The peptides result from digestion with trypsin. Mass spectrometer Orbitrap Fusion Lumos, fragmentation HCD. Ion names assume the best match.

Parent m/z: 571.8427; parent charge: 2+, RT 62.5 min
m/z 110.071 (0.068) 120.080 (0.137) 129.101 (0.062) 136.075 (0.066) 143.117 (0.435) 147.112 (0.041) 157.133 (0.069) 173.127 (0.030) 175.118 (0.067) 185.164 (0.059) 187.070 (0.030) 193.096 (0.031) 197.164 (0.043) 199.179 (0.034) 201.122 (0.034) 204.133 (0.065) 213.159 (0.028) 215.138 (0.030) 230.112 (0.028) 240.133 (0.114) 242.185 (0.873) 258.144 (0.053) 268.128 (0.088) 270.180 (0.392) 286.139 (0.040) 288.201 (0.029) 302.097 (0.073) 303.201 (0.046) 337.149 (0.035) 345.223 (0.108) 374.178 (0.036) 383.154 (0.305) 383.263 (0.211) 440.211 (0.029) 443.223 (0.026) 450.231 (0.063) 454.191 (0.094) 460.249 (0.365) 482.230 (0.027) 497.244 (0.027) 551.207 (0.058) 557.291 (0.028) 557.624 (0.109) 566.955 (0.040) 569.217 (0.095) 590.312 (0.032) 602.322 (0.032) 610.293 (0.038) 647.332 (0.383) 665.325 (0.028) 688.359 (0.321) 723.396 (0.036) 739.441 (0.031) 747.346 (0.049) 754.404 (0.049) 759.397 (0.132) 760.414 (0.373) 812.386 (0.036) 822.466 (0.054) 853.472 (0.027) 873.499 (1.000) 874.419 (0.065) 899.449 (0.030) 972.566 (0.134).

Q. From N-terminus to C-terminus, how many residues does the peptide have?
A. Length: 11 residues.

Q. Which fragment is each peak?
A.
y1: 147.112
y2: 204.133
y3: 303.201
y6: 590.312
y7: 647.332
y8: 760.414
y9: 873.499
y10: 972.566
b2: 270.180
b3: 383.263
y1-H2O: 129.101
b8-H2O: 822.466
a1: 143.117
a2: 242.185
internal-VL-CO: 185.164
internal-GE: 187.070
internal-VL: 213.159
internal-SAV-H2O: 240.133
internal-SAV: 258.144

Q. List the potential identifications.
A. [+57.0215]-LVLLGESAVGK (prob. 85%)

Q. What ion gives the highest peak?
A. That's y9 at m/z 873.499, in other words the last 9 residues (LLGESAVGK), charge 1+.

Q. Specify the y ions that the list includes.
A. y1, y2, y3, y6, y7, y8, y9 and y10.

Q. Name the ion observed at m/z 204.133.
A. Ion: y2. m/z: 204.133. Corresponds to the last 2 residues (GK), charge 1+.